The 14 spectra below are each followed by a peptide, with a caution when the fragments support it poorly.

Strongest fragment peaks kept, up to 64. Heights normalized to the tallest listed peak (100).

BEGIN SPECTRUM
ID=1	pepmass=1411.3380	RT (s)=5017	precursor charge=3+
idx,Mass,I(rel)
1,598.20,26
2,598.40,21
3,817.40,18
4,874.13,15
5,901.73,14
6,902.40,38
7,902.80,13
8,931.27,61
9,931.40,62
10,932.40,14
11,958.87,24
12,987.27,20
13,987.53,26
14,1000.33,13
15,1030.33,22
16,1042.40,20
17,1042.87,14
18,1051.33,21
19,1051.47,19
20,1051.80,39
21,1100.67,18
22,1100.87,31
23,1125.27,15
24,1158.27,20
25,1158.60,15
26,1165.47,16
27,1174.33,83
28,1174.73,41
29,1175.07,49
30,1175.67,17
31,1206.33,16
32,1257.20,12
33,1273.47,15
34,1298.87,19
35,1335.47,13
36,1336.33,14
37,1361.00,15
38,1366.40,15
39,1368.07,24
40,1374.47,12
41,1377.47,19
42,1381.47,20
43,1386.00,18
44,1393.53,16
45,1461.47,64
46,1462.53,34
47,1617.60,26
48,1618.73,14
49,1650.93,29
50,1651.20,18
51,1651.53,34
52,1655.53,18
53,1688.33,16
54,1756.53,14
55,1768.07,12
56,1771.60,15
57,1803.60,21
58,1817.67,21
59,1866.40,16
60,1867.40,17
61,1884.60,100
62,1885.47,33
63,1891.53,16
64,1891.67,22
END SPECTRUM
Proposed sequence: (+304.21)-TDADSESDNSDNN(+0.98)TIFVQGLGEGVSTDQVGEFFK(+304.21) (speculative, 30%) / (+304.21)-TDADSESDNSDN(+0.98)NTIFVQGLGEGVSTDQVGEFFK(+304.21) (speculative, 30%) / (+304.21)-TDADSESDN(+0.98)SDNNTIFVQGLGEGVSTDQVGEFFK(+304.21) (speculative, 25%)
Species: Homo sapiens; Neutral mass: 4230.992 Da
Ions assigned, taking the likeliest candidate: b15 at 1884.60, y19(2+) at 1174.33, y10 at 1461.47, y5 at 931.40, y17(2+) at 1051.80, y14(2+) at 902.40, b29(2+) at 1651.53, y10 M+1 at 1462.53, b15 M+1 at 1885.47, y18(2+) at 1100.87, y12 at 1617.60, y2 at 598.20, y16(2+) at 987.53, y15(2+) at 958.87, y6 at 1030.33, b33(2+) at 1891.67, b32(2+) at 1817.67, y14 at 1803.60, y17-H2O(2+) at 1042.40, b19(2+) at 1158.27, b22-H2O(2+) at 1298.87, y28(2+) at 1655.53, b24(2+) at 1386.00, y19-H2O(2+) at 1165.47, y8 at 1273.47, b14 at 1771.60, y4 or y13(2+) at 874.13, b8 at 1125.27, y5 M+1 at 932.40, b23(2+) at 1336.33, y12 M+1 at 1618.73, y9 at 1374.47

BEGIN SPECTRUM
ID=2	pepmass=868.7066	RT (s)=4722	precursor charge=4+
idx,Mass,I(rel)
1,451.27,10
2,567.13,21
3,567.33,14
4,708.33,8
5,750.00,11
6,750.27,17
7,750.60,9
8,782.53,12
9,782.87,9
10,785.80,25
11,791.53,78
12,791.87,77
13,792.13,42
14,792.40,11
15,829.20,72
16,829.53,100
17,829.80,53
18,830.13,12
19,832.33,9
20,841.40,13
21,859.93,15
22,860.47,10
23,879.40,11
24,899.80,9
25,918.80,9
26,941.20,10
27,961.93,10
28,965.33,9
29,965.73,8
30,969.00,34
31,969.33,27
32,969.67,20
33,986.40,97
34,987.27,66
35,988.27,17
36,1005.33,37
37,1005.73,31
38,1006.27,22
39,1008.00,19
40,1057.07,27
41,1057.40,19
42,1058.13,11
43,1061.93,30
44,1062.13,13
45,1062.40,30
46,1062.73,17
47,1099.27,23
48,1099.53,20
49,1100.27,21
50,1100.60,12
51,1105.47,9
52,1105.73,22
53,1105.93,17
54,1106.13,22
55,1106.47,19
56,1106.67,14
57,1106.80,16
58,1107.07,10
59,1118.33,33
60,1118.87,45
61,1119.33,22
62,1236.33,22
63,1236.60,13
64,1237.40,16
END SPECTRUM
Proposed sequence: (+304.21)-FN(+0.98)K(+304.21)EQQN(+0.98)AFYEILHLPNLTEEQR (tentative, 55%) / (+304.21)-FN(+0.98)K(+304.21)EQ(+0.98)QNAFYEILHLPNLTEEQR (speculative, 15%) / (+304.21)-FN(+0.98)K(+304.21)EQQ(+0.98)NAFYEILHLPNLTEEQR (speculative, 15%)
Species: Staphylococcus aureus; Neutral mass: 3470.797 Da
Ions assigned, taking the likeliest candidate: b15(3+) at 829.53, y8 at 986.40, b14(3+) at 791.53, y8 M+1 at 987.27, b13(2+) at 1118.87, b11(2+) at 1005.33, y21(3+) at 969.00, b12(2+) at 1061.93, y9 at 1099.27, y10 at 1236.33, b2 at 567.13, b7(2+) at 750.27

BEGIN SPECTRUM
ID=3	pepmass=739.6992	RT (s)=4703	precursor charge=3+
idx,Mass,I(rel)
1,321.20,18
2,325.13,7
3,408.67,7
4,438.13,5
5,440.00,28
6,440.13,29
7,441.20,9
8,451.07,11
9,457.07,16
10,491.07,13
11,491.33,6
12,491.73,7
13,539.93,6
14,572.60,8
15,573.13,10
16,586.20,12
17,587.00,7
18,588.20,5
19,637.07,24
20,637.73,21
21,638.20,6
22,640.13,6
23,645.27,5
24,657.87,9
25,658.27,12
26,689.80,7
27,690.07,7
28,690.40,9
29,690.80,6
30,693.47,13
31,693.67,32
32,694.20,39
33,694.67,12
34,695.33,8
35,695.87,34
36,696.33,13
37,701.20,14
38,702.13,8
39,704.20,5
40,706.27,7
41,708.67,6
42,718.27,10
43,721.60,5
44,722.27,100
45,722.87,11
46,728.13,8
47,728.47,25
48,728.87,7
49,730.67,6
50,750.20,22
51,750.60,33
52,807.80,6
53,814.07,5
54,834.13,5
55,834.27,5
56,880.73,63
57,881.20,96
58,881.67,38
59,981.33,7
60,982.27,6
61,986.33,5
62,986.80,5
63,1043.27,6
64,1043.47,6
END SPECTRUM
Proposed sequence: (+304.21)-DQQSAFYEILNM(+15.99)PNLN (good, 90%)
Modified residues: a TMTpro tag on the N-terminus and oxidation on M12; Chemical formula: C91[13C]7H150N22[15N]2O32S; Monoisotopic mass: 2216.0744 Da; Matched intensity: 31%; Bonds covered: 5 of 15; Species: Staphylococcus aureus; Neutral mass: 2216.076 Da; Residues whose order the peaks leave open: D1-E8, N11-M12, P13-L15
Ions assigned: b12(2+) at 881.20, b9(2+) at 694.20, b10(2+) at 750.60, y4-NH3 at 440.13, b8(2+) at 637.73, y4 at 457.07, y6-NH3 at 701.20, y5-H2O at 586.20, b3-H2O at 658.27, y6 at 718.27, y4-NH3 M+1 at 441.20, y6-NH3 M+1 at 702.13, b15(2+) at 1043.27

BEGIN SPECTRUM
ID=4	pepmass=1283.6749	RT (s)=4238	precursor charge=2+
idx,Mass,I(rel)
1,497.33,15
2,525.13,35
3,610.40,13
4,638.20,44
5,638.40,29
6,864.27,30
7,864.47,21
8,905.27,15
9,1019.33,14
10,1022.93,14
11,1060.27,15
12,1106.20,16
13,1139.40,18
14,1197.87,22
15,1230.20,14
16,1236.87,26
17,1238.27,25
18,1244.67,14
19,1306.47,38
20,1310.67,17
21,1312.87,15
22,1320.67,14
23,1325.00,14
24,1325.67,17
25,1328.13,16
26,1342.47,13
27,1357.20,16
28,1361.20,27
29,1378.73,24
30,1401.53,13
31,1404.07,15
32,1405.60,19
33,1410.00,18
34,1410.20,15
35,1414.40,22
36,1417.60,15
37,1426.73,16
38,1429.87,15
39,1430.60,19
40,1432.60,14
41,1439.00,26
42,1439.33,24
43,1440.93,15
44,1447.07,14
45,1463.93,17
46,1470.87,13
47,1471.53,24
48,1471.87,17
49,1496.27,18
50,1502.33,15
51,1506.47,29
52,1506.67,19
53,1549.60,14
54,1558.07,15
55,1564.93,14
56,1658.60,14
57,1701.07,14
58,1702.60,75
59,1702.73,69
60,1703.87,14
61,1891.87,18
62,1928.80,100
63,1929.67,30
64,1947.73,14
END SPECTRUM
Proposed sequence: (+304.21)-GYLPEPVTVTWNSGTLTN(+0.98)GVR (tentative, 55%)
Neutral mass: 2565.335 Da
Ions assigned: y18 at 1928.80, y16 at 1702.60, b3 at 638.20, y12 at 1306.47, b2 at 525.13, y18 M+1 at 1929.67, b5 at 864.27, y14 at 1506.47, y13 at 1405.60, a2 at 497.33, y9 at 905.27, b7 at 1060.27, y10 at 1019.33, a3 at 610.40

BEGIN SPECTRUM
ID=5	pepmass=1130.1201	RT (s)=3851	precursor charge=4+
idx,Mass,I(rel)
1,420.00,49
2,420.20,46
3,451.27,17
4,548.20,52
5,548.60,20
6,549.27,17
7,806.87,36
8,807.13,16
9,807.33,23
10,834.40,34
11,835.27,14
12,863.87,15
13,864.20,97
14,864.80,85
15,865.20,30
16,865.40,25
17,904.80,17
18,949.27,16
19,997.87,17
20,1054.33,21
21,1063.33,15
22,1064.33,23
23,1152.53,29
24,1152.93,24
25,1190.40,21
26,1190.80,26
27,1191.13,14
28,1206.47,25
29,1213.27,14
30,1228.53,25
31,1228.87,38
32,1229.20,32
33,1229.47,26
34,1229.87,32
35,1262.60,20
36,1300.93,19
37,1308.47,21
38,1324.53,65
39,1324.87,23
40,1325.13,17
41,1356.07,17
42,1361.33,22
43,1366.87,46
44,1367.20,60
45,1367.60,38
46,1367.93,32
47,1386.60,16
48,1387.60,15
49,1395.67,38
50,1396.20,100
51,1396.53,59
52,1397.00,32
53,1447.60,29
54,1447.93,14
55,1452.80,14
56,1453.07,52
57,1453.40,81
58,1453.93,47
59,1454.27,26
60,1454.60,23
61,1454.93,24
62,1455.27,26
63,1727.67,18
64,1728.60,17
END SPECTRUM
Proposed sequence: (+304.21)-N(+0.98)GFIQSLK(+304.21)DDPSQSANVLGEAQK(+304.21)LNDSQAPK(+304.21) (fair, 70%) / (+304.21)-NGFIQ(+0.98)SLK(+304.21)DDPSQSANVLGEAQK(+304.21)LNDSQAPK(+304.21) (speculative, 10%)
Neutral mass: 4516.451 Da
Ions assigned, taking the likeliest candidate: y21(2+) at 1396.20, b10(2+) at 864.20, y22(2+) at 1453.40, y2 at 548.20, b1 at 420.00, y30(3+) at 1366.87, b26(3+) at 1228.87, b9(2+) at 806.87, y5 at 834.40, b22(2+) at 1455.27, b17(2+) at 1206.47, b14(2+) at 1064.33, b25(3+) at 1190.40, b18(2+) at 1262.60, b10 or b24(2+) at 1727.67, y1 at 451.27, b20(2+) at 1356.07, y21-H2O(2+) at 1386.60, y6 at 949.27, y7 at 1063.33, y5 M+1 at 835.27

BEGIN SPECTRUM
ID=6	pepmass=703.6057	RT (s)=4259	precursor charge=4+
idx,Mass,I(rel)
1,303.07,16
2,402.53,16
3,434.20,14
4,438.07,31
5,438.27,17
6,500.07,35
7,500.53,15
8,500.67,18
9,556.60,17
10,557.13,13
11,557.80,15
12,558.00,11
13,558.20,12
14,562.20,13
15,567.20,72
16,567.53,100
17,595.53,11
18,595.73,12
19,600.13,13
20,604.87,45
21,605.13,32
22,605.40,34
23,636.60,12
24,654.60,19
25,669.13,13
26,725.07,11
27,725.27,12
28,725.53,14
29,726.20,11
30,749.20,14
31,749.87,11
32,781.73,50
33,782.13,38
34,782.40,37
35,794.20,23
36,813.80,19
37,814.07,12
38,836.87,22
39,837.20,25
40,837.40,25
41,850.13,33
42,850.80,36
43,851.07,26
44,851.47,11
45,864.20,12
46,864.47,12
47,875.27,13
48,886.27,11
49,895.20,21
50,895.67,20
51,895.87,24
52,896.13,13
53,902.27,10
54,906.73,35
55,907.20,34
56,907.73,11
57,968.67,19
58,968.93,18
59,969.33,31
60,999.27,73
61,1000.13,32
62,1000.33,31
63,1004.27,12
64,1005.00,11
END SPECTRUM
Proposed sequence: not identified
Neutral mass: 2810.394 Da

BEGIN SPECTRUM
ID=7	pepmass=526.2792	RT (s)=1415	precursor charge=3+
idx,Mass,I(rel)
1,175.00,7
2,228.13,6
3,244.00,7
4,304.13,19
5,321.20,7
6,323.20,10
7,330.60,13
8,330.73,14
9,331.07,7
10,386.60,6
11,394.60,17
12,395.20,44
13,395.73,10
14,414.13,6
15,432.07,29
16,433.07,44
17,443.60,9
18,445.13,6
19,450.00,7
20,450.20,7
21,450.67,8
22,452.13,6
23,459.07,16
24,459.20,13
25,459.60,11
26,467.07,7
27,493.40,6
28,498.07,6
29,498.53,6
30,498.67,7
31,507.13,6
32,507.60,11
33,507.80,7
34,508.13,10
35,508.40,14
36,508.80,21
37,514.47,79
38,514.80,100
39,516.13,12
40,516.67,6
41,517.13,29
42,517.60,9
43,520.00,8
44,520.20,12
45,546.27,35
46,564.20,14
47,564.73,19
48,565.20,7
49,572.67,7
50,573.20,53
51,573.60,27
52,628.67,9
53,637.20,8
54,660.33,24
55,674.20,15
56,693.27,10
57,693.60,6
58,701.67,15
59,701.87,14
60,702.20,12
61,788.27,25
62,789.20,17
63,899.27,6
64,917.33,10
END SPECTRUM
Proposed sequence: (+304.21)-QLNENK(+114.03)QER (good, 90%)
Modified residues: a TMTpro tag on the N-terminus and glutarylation on K6; Chemical formula: C59[13C]7H110N18[15N]2O24; Monoisotopic mass: 1575.8177 Da; Matched intensity: 36%; Bonds covered: 8 of 8; Species: Homo sapiens; Neutral mass: 1575.816 Da; Residues whose order the peaks leave open: none
Ions assigned: b1 at 433.07, b4(2+) at 395.20, b2 at 546.27, y3 at 432.07, y5 at 788.27, b3 at 660.33, y2 at 304.13, y5(2+) at 394.60, y6(2+) at 459.07, y4 at 674.20, b8(2+) at 701.67, y7(2+) at 516.13, precursor-H2O(3+) at 520.20, y6 at 917.33, b7(2+) at 637.20, y6-H2O(2+) at 450.20, y1 at 175.00, y8(2+) at 572.67, y7-H2O(2+) at 507.13, y6-H2O at 899.27, y3-H2O at 414.13, b5(2+) at 452.13

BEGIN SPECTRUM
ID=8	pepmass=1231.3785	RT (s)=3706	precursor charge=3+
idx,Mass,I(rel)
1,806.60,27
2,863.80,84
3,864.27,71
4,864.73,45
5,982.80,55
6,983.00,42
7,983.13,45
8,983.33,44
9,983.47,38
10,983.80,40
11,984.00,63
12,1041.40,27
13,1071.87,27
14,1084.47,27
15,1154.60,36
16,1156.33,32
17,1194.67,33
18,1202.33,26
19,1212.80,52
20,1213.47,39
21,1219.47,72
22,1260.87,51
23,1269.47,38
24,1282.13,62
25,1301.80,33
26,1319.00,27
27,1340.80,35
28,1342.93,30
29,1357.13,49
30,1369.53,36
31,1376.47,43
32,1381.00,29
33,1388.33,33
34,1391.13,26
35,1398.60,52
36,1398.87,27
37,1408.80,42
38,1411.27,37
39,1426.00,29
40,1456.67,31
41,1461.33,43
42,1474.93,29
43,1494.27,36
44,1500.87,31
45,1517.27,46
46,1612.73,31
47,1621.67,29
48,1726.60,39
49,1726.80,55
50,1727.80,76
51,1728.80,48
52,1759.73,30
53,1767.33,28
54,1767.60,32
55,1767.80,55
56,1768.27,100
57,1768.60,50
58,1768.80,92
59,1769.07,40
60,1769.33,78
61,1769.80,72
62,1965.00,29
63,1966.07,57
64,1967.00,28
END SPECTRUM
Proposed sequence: (+304.21)-NGFIQSLK(+304.21)DDPSQSANLLAEAK(+304.21)K(+304.21) via the M+1 peak (fair, 65%)
Neutral mass: 3691.114 Da (M+1 peak)
Ions assigned: b5 or b10(2+) at 864.27, y13(2+) at 982.80, b10 at 1726.80, b17(2+) at 1212.80, b18(2+) at 1269.47, b20(2+) at 1369.53, y5 at 1154.60, b16(2+) at 1156.33, y7 at 1381.00, y13 at 1965.00, b9(2+) at 806.60

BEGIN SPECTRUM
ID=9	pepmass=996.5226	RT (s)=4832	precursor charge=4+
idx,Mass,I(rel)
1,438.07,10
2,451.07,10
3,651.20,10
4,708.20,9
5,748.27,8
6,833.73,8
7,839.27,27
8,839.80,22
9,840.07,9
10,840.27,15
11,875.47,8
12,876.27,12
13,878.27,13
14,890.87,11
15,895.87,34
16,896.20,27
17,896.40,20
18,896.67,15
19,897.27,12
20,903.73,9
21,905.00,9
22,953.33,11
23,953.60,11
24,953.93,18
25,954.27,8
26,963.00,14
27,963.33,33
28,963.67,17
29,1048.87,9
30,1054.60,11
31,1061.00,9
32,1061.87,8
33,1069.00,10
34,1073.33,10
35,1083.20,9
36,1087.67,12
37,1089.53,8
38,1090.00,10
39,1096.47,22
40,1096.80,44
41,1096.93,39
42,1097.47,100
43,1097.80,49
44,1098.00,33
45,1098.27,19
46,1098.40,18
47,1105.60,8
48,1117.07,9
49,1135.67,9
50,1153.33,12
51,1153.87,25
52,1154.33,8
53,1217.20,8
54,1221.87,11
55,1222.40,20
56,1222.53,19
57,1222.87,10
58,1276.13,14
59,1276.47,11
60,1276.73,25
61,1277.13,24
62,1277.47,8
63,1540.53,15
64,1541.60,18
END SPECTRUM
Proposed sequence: (+304.21)-EQQNAFYEILHLPN(+0.98)LNEEQRN(+0.98)GFIQSLK(+304.21) (speculative, 15%) / (+304.21)-EQQNAFYEILHLPNLN(+0.98)EEQRN(+0.98)GFIQSLK(+304.21) (speculative, 10%) / (+304.21)-EQQN(+0.98)AFYEILHLPNLNEEQRN(+0.98)GFIQSLK(+304.21) (speculative, 10%) / (+304.21)-EQQNAFYEILHLPNLNEEQRN(+0.98)GFIQ(+0.98)SLK(+304.21) (speculative, 5%)
Neutral mass: 3982.061 Da
Ions assigned, taking the likeliest candidate: y16(2+) at 1097.47, y7 at 1096.80, b12(2+) at 895.87, b21(3+) at 963.33, y17(2+) at 1153.87, y18(2+) at 1222.40, b24(3+) at 1069.00, y15(2+) at 1048.87, b5 at 875.47

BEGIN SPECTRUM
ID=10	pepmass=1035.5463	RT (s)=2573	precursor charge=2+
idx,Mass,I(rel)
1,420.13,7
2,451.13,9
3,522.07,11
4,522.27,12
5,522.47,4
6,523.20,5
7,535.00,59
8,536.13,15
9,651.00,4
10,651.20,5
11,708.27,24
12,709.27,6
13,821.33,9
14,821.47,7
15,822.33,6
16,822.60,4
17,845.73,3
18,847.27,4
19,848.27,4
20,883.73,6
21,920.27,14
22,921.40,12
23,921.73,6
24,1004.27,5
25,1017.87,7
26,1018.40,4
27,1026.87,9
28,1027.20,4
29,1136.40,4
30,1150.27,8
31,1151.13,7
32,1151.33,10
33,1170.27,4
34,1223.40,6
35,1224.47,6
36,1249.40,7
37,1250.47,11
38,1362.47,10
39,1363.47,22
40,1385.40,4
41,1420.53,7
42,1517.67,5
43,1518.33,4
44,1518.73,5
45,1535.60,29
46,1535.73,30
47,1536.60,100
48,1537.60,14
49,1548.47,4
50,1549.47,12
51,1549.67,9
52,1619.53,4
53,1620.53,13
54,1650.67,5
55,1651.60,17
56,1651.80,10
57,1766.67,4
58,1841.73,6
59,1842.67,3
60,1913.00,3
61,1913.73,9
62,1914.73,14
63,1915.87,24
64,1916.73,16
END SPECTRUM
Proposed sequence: (+304.21)-DDPSQSTN(+0.98)VLGEAK(+304.21) (good, 85%) / (+304.21)-DDPSQ(+0.98)STNVLGEAK(+304.21) (speculative, 5%)
Modified residues: a TMTpro tag on the N-terminus, deamidation on N8 and a TMTpro tag on K14; Chemical formula: C75[13C]14H146N18[15N]4O33; Monoisotopic mass: 2069.0774 Da; Matched intensity: 38%; Bonds covered: 10 of 13; Species: Staphylococcus aureus; Neutral mass: 2069.078 Da; Residues whose order the peaks leave open: P3-Q5, T7-N8
Ions assigned, taking the likeliest candidate: b2 at 535.00, y12 at 1535.73, y4 at 708.27, b2 M+1 at 536.13, y6 at 920.27, y2 at 522.27, b10 at 1362.47, y1 at 451.13, y5 at 821.33, b8 at 1150.27, b9 at 1249.40, b1 at 420.13, b8 M+1 at 1151.13, y11-H2O at 1420.53, y4 M+1 at 709.27, y9 at 1223.40, y9 M+1 at 1224.47, y12-NH3 at 1518.73, y3 at 651.20, y12-H2O at 1517.67, y13 at 1650.67, y8 at 1136.40, b12 at 1548.47, b13 at 1619.53, b5 at 847.27

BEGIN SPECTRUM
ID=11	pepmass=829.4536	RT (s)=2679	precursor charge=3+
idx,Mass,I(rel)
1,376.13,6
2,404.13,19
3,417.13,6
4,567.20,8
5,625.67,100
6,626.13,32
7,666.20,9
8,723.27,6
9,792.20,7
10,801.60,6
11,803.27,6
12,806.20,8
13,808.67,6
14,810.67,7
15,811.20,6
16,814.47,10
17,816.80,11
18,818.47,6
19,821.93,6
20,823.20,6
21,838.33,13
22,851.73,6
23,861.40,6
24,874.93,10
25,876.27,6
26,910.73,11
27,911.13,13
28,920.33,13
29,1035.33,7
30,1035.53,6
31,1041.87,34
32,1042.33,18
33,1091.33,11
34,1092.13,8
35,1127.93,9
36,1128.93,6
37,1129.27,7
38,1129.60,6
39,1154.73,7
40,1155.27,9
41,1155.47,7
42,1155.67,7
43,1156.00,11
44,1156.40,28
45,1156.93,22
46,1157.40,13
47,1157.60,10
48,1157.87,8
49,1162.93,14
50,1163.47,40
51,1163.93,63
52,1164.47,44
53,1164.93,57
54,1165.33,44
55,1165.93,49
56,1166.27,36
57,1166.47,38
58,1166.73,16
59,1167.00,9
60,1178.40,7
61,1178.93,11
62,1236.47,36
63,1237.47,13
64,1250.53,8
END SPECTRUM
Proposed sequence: (+304.21)-VYVGNLGNN(+0.98)GNK(+304.21)TELER (tentative, 60%) / (+304.21)-VYVGN(+0.98)LGNNGNK(+304.21)TELER (speculative, 35%)
Species: Homo sapiens; Neutral mass: 2485.339 Da
Ions assigned, taking the likeliest candidate: y8(2+) at 625.67, b9 at 1236.47, y16(2+) at 1041.87, b16(2+) at 1156.93, b1 at 404.13, b12(2+) at 920.33, b9 M+1 at 1237.47, y14(2+) at 911.13, b3 at 666.20, b2 at 567.20, y8 at 1250.53, b4 at 723.27, y3 at 417.13, b14(2+) at 1035.53

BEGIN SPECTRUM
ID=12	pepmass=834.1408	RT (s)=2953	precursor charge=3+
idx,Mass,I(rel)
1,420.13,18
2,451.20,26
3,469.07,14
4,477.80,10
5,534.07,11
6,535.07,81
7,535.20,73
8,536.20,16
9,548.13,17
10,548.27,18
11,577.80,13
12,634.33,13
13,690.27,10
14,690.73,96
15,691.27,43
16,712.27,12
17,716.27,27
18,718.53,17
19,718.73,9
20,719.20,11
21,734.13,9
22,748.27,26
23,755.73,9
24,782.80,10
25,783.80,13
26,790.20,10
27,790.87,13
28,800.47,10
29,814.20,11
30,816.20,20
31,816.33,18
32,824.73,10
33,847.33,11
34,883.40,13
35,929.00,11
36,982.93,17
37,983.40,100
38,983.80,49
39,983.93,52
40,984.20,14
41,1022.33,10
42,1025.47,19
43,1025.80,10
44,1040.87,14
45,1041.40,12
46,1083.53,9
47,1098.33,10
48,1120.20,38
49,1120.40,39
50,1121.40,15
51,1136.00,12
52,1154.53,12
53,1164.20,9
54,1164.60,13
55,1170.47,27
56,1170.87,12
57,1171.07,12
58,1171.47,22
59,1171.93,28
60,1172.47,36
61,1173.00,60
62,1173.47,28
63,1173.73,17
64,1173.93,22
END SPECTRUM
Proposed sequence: (+304.21)-DDPSQSAN(+0.98)LLAEAK(+304.21)K(+304.21) (firm, 98%)
Modified residues: a TMTpro tag on the N-terminus, deamidation on N8, a TMTpro tag on K14 and a TMTpro tag on K15; Chemical formula: C90[13C]21H185N21[15N]6O36; Monoisotopic mass: 2499.4002 Da; Matched intensity: 34%; Bonds covered: 10 of 14; Species: Staphylococcus aureus; Neutral mass: 2499.401 Da; Residues whose order the peaks leave open: P3-S4, A7-N8, E12-K14
Ions assigned: y13(2+) at 983.40, y7(2+) at 690.73, b2 at 535.07, b8 at 1120.40, y1 at 451.20, b14(2+) at 1025.47, b1 at 420.13, b8 M+1 at 1121.40, y6(2+) at 634.33, y9(2+) at 783.80, y5(2+) at 577.80, y5 at 1154.53, b5 at 847.33, b4 at 719.20, b13-H2O(2+) at 800.47, y4 at 1083.53

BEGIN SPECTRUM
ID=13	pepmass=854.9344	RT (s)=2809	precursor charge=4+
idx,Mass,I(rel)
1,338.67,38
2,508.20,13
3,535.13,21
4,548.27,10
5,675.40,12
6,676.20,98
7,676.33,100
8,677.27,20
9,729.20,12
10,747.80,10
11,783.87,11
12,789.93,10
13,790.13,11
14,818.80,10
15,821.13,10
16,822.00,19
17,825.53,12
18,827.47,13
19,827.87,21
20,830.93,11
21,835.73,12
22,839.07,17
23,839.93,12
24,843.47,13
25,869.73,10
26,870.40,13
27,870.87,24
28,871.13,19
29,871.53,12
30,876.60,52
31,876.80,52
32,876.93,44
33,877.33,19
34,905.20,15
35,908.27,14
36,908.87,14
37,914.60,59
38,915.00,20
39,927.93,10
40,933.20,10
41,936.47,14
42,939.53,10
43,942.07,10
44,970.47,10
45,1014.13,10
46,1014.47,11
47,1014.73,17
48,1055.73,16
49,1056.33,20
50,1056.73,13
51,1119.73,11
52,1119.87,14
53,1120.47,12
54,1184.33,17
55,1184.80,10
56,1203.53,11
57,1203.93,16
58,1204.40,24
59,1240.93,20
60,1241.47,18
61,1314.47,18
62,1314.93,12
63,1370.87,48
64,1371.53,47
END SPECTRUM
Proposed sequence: (+304.21)-GGPPGQFHDNAN(+0.98)GGQNGTVQEIM(+15.99)IPAGK(+304.21) (speculative, 35%) / (+304.21)-GGPPGQFHDNANGGQN(+0.98)GTVQEIM(+15.99)IPAGK(+304.21) (speculative, 35%) / (+304.21)-GGPPGQFHDN(+0.98)ANGGQNGTVQEIM(+15.99)IPAGK(+304.21) (speculative, 5%)
Neutral mass: 3415.708 Da
Ions assigned, taking the likeliest candidate: y4 at 676.33, b24(2+) at 1370.87, y4(2+) at 338.67, b15(2+) at 870.87, b19(2+) at 1056.33, y4 M+1 at 677.27, b23(2+) at 1314.47, b22(2+) at 1241.47, y6 at 936.47, y2 at 508.20, b20(2+) at 1120.47, b21(2+) at 1184.80

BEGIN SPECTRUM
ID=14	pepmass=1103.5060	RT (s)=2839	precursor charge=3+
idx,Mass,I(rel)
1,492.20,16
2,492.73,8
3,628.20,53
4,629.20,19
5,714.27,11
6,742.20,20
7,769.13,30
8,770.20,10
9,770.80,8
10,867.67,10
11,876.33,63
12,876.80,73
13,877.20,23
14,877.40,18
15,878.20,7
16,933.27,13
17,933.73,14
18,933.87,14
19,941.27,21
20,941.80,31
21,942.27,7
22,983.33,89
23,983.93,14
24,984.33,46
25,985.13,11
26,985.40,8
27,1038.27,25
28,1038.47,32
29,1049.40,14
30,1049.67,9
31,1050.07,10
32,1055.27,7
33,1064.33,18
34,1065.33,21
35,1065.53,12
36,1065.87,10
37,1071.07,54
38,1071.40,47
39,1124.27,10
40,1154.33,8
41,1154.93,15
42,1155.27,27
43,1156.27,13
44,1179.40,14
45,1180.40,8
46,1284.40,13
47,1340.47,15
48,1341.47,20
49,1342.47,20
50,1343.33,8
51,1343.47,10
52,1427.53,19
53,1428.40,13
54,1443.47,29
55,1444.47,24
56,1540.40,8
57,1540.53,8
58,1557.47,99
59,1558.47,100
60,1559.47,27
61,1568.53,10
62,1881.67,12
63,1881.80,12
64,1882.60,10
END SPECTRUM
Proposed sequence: (+304.21)-NDQDTWDYTNPNLSGQGDPGSNPNK(+114.03)R (fair, 65%)
Neutral mass: 3307.496 Da
Ions assigned: b10 M+1 at 1558.47, b10 at 1557.47, y8 at 983.33, y16(2+) at 876.80, y4 at 628.20, b13(2+) at 941.80, b9 at 1443.47, y10 at 1155.27, b9 M+1 at 1444.47, y19(2+) at 1065.33, b22(2+) at 1341.47, y5 at 742.20, y4 M+1 at 629.20, y13 at 1427.53, b6 at 1064.33, y8(2+) at 492.20, y12 at 1340.47, b7 at 1179.40, y17(2+) at 933.87, y18(2+) at 983.93, y13 M+1 at 1428.40, y10 M+1 at 1156.27, b21(2+) at 1284.40, b13 at 1881.80, y13(2+) at 714.27, b13 M+1 at 1882.60, b18-H2O(2+) at 1154.33, y14(2+) at 770.80, y14 or b10-NH3 at 1540.53, b7 M+1 at 1180.40

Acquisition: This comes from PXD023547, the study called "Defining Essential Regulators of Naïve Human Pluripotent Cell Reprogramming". Taxon: Homo sapiens. Dual cross-linking (DSG, formaldehyde), feeder depletion, nuclear chromatin sonication, anti-PCGF3+5 immunoprecipitation, on-bead trypsin digestion, TMT 16-plex labelling (qPLEX-RIME), Orbitrap Fusion Lumos LC-MS/MS; processed in Proteome Discoverer. Cleaved with trypsin. Instrument: Orbitrap Fusion Lumos, CID. Fragment tolerance: 0.5 m/z.